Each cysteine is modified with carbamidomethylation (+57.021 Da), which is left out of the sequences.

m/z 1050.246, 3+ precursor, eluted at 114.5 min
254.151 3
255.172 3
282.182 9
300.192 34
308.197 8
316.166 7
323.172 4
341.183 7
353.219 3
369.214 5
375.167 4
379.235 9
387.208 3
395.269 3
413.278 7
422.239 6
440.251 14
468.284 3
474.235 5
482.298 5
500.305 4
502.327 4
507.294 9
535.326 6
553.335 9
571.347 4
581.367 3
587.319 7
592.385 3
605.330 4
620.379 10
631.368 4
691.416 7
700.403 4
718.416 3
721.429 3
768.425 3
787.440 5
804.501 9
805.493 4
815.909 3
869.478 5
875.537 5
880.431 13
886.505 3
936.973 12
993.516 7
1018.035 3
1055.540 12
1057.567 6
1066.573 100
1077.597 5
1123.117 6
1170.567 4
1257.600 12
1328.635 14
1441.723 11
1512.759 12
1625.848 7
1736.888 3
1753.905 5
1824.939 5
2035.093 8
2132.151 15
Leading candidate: SIVLSAFSVLPPLAQLALASDGETHEELLK
Estimated probability: 0.99
Competing matches: -
Mods: none
Elemental formula: C143H234N34O45
Calculated monoisotopic mass: 3147.7067 Da
Explained intensity: 70%
Measured neutral mass: 3147.716 Da
Ions assigned: 282.182 (b3-18) | 300.192 (b3) | 308.197 (int. LPP) | 379.235 (int. PPLA) | 395.269 (b4-18) | 413.278 (b4) | 482.298 (b5-18) | 500.305 (b5) | 502.327 (y4) | 507.294 (int. PPLAQ) | 553.335 (b6-18) | 571.347 (b6) | 620.379 (int. PPLAQL) | 631.368 (y5) | 700.403 (b7-18) | 718.416 (b7) | 768.425 (y6) | 787.440 (b8-18) | 869.478 (y7) | 886.505 (b9-18) | 1018.035 (y19(2+)) | 1055.540 (y9) | 1057.567 (y20-18(2+)) | 1066.573 (y20(2+)) | 1123.117 (y21(2+)) | 1170.567 (y10) | 1257.600 (y11) | 1328.635 (y12) | 1441.723 (y13) | 1512.759 (y14) | 1625.848 (y15) | 1736.888 (y16-17) | 1753.905 (y16) | 1824.939 (y17) | 2035.093 (y19) | 2132.151 (y20)

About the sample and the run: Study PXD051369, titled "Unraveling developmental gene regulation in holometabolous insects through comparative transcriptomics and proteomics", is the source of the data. This one is from Bombyx mori. The sample: material: whole animal; time: pupa, day 3 post-pupation; stage: pupa. The sample was digested using trypsin. Measured on Orbitrap Exploris 480 (HCD).